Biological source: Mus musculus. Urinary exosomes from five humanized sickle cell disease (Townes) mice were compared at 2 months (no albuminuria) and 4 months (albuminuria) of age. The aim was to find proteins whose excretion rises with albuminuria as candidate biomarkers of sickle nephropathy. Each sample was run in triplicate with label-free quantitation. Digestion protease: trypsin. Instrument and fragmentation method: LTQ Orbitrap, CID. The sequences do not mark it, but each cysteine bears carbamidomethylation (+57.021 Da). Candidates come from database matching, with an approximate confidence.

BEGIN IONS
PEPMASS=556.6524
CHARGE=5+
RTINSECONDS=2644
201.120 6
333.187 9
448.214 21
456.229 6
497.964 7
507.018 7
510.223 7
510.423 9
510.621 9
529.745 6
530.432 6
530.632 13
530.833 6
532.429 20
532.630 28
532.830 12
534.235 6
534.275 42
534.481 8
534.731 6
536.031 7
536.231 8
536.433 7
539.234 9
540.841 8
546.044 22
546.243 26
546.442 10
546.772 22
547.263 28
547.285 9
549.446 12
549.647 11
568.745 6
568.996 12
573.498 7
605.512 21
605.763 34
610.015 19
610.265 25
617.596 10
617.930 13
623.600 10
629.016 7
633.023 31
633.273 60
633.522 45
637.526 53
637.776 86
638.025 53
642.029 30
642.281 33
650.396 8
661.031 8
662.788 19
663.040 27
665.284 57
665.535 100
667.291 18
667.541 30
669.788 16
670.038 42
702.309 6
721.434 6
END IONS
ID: LTQFHFHWGNSNDHGSEHTVDGTR (0.60)
Annotation: 333.187 is y3 | 448.214 is y4 | 456.229 is b7^2+ | 529.745 is y10^2+ | 547.285 is y5 | 623.600 is y17^3+